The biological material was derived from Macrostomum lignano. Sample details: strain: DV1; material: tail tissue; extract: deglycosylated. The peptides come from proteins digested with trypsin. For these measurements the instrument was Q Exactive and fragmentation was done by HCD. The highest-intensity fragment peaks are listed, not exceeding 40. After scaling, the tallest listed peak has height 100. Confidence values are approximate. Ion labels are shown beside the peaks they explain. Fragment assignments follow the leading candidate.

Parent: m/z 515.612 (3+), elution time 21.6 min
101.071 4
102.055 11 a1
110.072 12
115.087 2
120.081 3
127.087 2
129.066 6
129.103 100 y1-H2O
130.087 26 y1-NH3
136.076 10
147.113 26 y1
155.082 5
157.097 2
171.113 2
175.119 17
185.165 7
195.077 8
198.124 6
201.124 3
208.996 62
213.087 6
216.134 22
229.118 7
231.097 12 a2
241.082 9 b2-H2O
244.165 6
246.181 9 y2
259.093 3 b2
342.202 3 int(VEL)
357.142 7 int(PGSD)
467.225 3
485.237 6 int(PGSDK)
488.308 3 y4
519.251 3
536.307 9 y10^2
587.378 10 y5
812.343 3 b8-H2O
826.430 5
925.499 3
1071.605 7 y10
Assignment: EESKPGSDKVELVK
Confidence: fairly high
PTMs: none | Formula: C66H113N17O25